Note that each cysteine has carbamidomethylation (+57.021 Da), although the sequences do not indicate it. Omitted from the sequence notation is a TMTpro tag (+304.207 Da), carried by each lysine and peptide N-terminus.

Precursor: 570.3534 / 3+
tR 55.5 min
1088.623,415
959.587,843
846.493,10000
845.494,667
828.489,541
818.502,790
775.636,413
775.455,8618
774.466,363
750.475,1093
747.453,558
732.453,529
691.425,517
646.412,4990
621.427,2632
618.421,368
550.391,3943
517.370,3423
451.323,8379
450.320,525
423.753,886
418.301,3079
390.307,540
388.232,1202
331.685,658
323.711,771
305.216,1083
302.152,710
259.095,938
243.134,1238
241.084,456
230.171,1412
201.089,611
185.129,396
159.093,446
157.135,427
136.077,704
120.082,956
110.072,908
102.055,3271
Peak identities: 451.32 (y1 +K); 550.39 (y2 +V); 621.43 (y3 +A); 750.48 (y4 +E); 418.30 (b1 +I); 517.37 (b2 +V); 646.41 (b3 +E); 775.46 (b4 +E); 846.49 (b5 +A); 959.59 (b6 +L); 1088.62 (b7 +E); 828.49 (b5-H2O); 390.31 (a1); 618.42 (a3); 818.50 (a5); 157.14 (internal AL-CO); 185.13 (internal AL); 201.09 (internal EA); 241.08 (internal EE-H2O); 243.13 (internal LE); 259.10 (internal EE); 102.06 (immonium E); 305.22 (whole tag)
Plausible peptides:
  IVEEALEAVK (confident, 99%)
Modifications: only the fixed ones; Calculated monoisotopic mass: 1708.0268 Da; Precursor error: +6.8 ppm; Share of listed intensity explained: 83%; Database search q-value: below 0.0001; Observed mass: 1708.038 Da; Residues whose order the peaks leave open: none

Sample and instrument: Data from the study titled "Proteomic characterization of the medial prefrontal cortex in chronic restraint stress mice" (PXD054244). Sample organism: Mus musculus. Sample details: material: medial prefrontal cortex. Enzyme used for proteolysis: trypsin. For these measurements the instrument was Orbitrap Fusion Lumos.